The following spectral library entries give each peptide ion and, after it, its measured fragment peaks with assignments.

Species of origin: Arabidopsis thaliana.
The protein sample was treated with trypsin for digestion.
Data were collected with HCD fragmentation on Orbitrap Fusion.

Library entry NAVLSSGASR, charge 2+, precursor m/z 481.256
Mz:86.096 | rel_int:52 | ion:L/I immonium;
Mz:88.039 | rel_int:45;
Mz:113.071 | rel_int:44;
Mz:141.065 | rel_int:92;
Mz:143.118 | rel_int:27;
Mz:144.839 | rel_int:23;
Mz:158.092 | rel_int:417 | ion:a2;
Mz:175.118 | rel_int:53 | ion:y1;
Mz:181.634 | rel_int:77;
Mz:185.165 | rel_int:67;
Mz:186.087 | rel_int:442 | ion:b2;
Mz:187.612 | rel_int:22;
Mz:190.029 | rel_int:23;
Mz:200.566 | rel_int:23;
Mz:226.119 | rel_int:63;
Mz:240.133 | rel_int:23;
Mz:257.160 | rel_int:36 | ion:a3;
Mz:267.143 | rel_int:59 | ion:b3-H2O;
Mz:268.129 | rel_int:99 | ion:b3-NH3;
Mz:285.155 | rel_int:427 | ion:b3;
Mz:315.511 | rel_int:22;
Mz:371.285 | rel_int:29;
Mz:390.209 | rel_int:85 | ion:y4;
Mz:429.228 | rel_int:25;
Mz:477.242 | rel_int:156 | ion:y5;
Mz:513.734 | rel_int:22;
Mz:564.273 | rel_int:549 | ion:y6;
Mz:659.347 | rel_int:43 | ion:y7-H2O;
Mz:677.357 | rel_int:1000 | ion:y7;
Mz:776.424 | rel_int:385 | ion:y8;
Mz:857.446 | rel_int:62
Confidence: 0.99

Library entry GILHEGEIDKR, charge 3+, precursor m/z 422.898
Mz:102.054 | rel_int:44 | ion:E immonium;
Mz:110.071 | rel_int:378 | ion:H immonium;
Mz:129.102 | rel_int:93;
Mz:136.075 | rel_int:41;
Mz:143.117 | rel_int:850 | ion:a2;
Mz:147.112 | rel_int:60;
Mz:166.061 | rel_int:151;
Mz:171.112 | rel_int:110 | ion:b2;
Mz:175.118 | rel_int:302 | ion:y1;
Mz:181.625 | rel_int:46;
Mz:218.149 | rel_int:55;
Mz:223.155 | rel_int:117 | ion:internal LH-CO;
Mz:234.123 | rel_int:130;
Mz:239.114 | rel_int:86 | ion:internal HE-CO;
Mz:249.098 | rel_int:58 | ion:internal HE-H2O;
Mz:251.150 | rel_int:369 | ion:internal LH;
Mz:267.109 | rel_int:161 | ion:internal HE;
Mz:286.188 | rel_int:48 | ion:y2-NH3;
Mz:303.214 | rel_int:1000 | ion:y2;
Mz:328.502 | rel_int:96 | ion:y8+++;
Mz:366.196 | rel_int:56 | ion:y9+++;
Mz:380.192 | rel_int:112 | ion:internal LHE;
Mz:401.214 | rel_int:37 | ion:y3-NH3;
Mz:414.714 | rel_int:79 | ion:y7-H2O++;
Mz:418.241 | rel_int:240 | ion:y3;
Mz:453.173 | rel_int:61 | ion:internal HEGE;
Mz:459.291 | rel_int:42;
Mz:460.293 | rel_int:52;
Mz:483.746 | rel_int:40;
Mz:492.249 | rel_int:244 | ion:y8++;
Mz:531.323 | rel_int:78 | ion:y4;
Mz:538.262 | rel_int:42;
Mz:548.793 | rel_int:68 | ion:y9++;
Mz:566.257 | rel_int:74;
Mz:607.325 | rel_int:41 | ion:b6;
Mz:681.283 | rel_int:121;
Mz:717.390 | rel_int:244 | ion:y6;
Mz:736.364 | rel_int:55 | ion:b7;
Mz:828.418 | rel_int:63 | ion:y7-H2O;
Mz:846.431 | rel_int:341 | ion:y7
Confidence: 0.99

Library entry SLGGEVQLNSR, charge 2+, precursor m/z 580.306
Mz:86.096 | rel_int:117 | ion:L/I immonium;
Mz:87.055 | rel_int:46 | ion:N immonium;
Mz:173.128 | rel_int:913 | ion:a2;
Mz:175.119 | rel_int:51 | ion:y1;
Mz:181.629 | rel_int:49;
Mz:200.139 | rel_int:43 | ion:internal VQ-CO;
Mz:201.123 | rel_int:210 | ion:b2;
Mz:228.135 | rel_int:48 | ion:internal VQ;
Mz:231.112 | rel_int:107;
Mz:244.093 | rel_int:107 | ion:internal GGE;
Mz:249.123 | rel_int:139;
Mz:258.145 | rel_int:48 | ion:b3;
Mz:259.108 | rel_int:59;
Mz:261.155 | rel_int:42;
Mz:272.124 | rel_int:48;
Mz:277.118 | rel_int:42;
Mz:373.150 | rel_int:189;
Mz:376.194 | rel_int:87 | ion:y3;
Mz:391.162 | rel_int:64;
Mz:455.226 | rel_int:50;
Mz:472.250 | rel_int:244 | ion:y4-NH3;
Mz:486.232 | rel_int:40;
Mz:489.278 | rel_int:124 | ion:y4;
Mz:586.293 | rel_int:98;
Mz:600.315 | rel_int:44 | ion:y5-NH3;
Mz:617.336 | rel_int:197 | ion:y5;
Mz:618.338 | rel_int:224;
Mz:657.330 | rel_int:140;
Mz:676.321 | rel_int:46;
Mz:677.327 | rel_int:57;
Mz:716.403 | rel_int:146 | ion:y6;
Mz:717.405 | rel_int:236;
Mz:770.413 | rel_int:53;
Mz:776.394 | rel_int:50;
Mz:846.450 | rel_int:82;
Mz:884.455 | rel_int:75 | ion:y8-H2O;
Mz:903.469 | rel_int:146;
Mz:943.460 | rel_int:42;
Mz:959.486 | rel_int:229 | ion:y9;
Mz:960.489 | rel_int:1000
Confidence: 0.99

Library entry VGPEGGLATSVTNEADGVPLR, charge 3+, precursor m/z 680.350
Mz:117.351 | rel_int:57;
Mz:120.877 | rel_int:52;
Mz:129.066 | rel_int:69;
Mz:129.102 | rel_int:56 | ion:a2;
Mz:131.456 | rel_int:58;
Mz:136.076 | rel_int:82;
Mz:161.876 | rel_int:63;
Mz:175.119 | rel_int:242 | ion:y1;
Mz:181.637 | rel_int:183;
Mz:188.102 | rel_int:78 | ion:internal TN-CO;
Mz:199.073 | rel_int:84;
Mz:216.098 | rel_int:198 | ion:internal TN;
Mz:226.083 | rel_int:94 | ion:internal NE-H2O;
Mz:227.103 | rel_int:106 | ion:internal PE;
Mz:244.093 | rel_int:153 | ion:internal NE;
Mz:368.229 | rel_int:168 | ion:y3-NH3;
Mz:385.257 | rel_int:1000 | ion:y3;
Mz:417.211 | rel_int:89;
Mz:417.717 | rel_int:119;
Mz:426.222 | rel_int:89;
Mz:483.624 | rel_int:76;
Mz:484.323 | rel_int:144 | ion:y4;
Mz:541.347 | rel_int:988 | ion:y5;
Mz:582.320 | rel_int:79;
Mz:610.323 | rel_int:170 | ion:b7;
Mz:656.373 | rel_int:763 | ion:y6;
Mz:727.410 | rel_int:747 | ion:y7;
Mz:782.406 | rel_int:120 | ion:b9;
Mz:833.402 | rel_int:94;
Mz:851.433 | rel_int:227 | ion:b10-H2O;
Mz:856.454 | rel_int:273 | ion:y8;
Mz:950.507 | rel_int:155;
Mz:953.481 | rel_int:126;
Mz:970.495 | rel_int:268 | ion:y9;
Mz:994.929 | rel_int:82;
Mz:1051.525 | rel_int:96;
Mz:1071.542 | rel_int:259 | ion:y10;
Mz:1881.814 | rel_int:100;
Mz:1970.639 | rel_int:104
Confidence: 0.99